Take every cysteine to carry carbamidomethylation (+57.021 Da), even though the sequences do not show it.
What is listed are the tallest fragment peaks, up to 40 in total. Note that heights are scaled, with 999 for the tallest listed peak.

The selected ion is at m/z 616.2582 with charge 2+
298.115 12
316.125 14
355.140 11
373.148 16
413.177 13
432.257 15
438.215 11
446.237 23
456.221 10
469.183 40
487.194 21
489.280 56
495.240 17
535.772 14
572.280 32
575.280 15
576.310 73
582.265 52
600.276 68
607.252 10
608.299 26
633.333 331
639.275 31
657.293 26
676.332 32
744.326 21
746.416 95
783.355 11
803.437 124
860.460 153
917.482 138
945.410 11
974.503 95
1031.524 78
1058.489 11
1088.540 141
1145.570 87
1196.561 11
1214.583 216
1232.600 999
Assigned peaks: 446.237 -> y4 | 575.280 -> y5 +E | 676.332 -> y6 +T | 607.252 -> prec-H2O(2+)
Sequences that fit:
#1 [-17.0265]-QEEGETESPSR, 90%
Calculated mass: 1230.5000 Da; Precursor error: +1.5 ppm; Matched intensity: 3%; Bond coverage: 3 of 10; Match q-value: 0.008; Order taken from the database: Q1-E5, S8-R11

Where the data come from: The sample originates from Phytophthora nicotianae. Sample conditions: material: zoospore cell body membrane fraction; time: zoospore stage; medium: V8 liquid medium, then 2% water agar for 7 days, zoospores released in water; extract: membrane-enriched (Mem-PER), SDS-PAGE gel band in-gel tryptic digest. Digestion enzyme: trypsin. Analysis was carried out on timsTOF Pro.